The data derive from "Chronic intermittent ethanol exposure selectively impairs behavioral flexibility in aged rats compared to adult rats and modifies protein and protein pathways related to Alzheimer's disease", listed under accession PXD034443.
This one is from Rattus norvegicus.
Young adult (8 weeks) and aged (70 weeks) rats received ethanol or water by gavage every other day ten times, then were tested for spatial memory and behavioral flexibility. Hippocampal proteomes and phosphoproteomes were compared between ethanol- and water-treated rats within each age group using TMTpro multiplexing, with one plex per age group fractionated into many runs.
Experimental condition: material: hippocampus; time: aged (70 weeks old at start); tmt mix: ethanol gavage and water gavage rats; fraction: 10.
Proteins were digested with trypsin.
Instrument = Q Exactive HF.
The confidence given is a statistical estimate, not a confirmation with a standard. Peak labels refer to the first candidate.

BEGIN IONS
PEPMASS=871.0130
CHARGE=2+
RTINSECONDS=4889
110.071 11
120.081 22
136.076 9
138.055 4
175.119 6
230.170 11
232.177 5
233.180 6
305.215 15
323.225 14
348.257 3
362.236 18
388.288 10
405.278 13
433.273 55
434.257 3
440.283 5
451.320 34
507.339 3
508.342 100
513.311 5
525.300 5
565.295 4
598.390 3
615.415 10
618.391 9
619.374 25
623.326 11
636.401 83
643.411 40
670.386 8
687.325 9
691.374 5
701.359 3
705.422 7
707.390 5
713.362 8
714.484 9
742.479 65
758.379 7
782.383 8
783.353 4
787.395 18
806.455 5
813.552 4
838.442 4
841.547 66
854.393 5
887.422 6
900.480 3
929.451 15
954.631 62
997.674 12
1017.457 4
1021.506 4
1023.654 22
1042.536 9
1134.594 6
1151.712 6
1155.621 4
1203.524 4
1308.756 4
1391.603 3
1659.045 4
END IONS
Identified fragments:
m/z 305.215: tag ion
m/z 362.236: b1
m/z 405.278: a2
m/z 433.273: b2
m/z 451.320: y1
m/z 508.342: y2
m/z 615.415: a4
m/z 618.391: y3-H2O
m/z 619.374: y3-NH3
m/z 636.401: y3
m/z 643.411: b4
m/z 714.484: a5
m/z 742.479: b5
m/z 787.395: y4
m/z 813.552: a6
m/z 841.547: b6
m/z 900.480: y5
m/z 954.631: b7
m/z 1308.756: y9
Interpretation: [+304.2071]-GAPLVVIC[+47.9847]QGK[+304.2071]
ID confidence: good, 90%
Next best: n/a
Calculated mass: 1740.0101 Da
Precursor mass error: +0.8 ppm
Intensity explained: 66%
Bond coverage: 9 of 10
Measured neutral mass: 1740.011 Da